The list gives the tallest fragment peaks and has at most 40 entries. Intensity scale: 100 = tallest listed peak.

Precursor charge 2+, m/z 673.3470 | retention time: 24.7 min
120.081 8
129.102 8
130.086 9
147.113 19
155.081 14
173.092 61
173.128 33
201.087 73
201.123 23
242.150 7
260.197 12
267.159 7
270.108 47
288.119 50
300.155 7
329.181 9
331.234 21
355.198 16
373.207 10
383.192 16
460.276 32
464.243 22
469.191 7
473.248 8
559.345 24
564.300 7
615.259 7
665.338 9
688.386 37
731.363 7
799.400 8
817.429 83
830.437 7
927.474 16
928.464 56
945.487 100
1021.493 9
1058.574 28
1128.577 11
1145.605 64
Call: AESLQQ[Deamidated]EVEALK [99%]
PTMs: deamidation on Q6 | Elemental formula: C57H96N14O23 | Theoretical neutral mass: 1344.6773 Da | Mass error: +1.6 ppm | Protein match: Dynactin subunit 1 (DCTN1, Q14203) | Position in protein: 318-329 | Protein's organism: Homo sapiens | Neutral mass: 1344.679 Da | Order not fixed by the main ion series: A1-E2
Fragment annotation:
* 147.113 = y1 +K
* 260.197 = y2 +L
* 331.234 = y3 +A
* 460.276 = y4 +E
* 559.345 = y5 +V
* 688.386 = y6 +E
* 817.429 = y7 +Q[Deamidated]
* 945.487 = y8 +Q
* 473.248 = y8(2+)
* 1058.574 = y9 +L
* 1145.605 = y10 +S
* 201.087 = b2 +AE
* 288.119 = b3 +S
* 129.102 = y1-H2O
* 130.086 = y1-NH3
* 927.474 = y8-H2O
* 928.464 = y8-NH3
* 464.243 = y8-H2O(2+)
* 1128.577 = y10-NH3
* 564.300 = y10-H2O(2+)
* 270.108 = b3-H2O
* 383.192 = b4-H2O
* 173.092 = a2
* 173.128 = int SL-CO
* 201.123 = int SL
* 242.150 = int LQ
* 300.155 = int VEA
* 329.181 = int SLQ

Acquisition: Organism: Homo sapiens. Experimental condition: run type: fraction series; strain: HEK293; material: cells; fraction: 06. The peptides result from digestion with trypsin. The spectra were recorded with HCD fragmentation.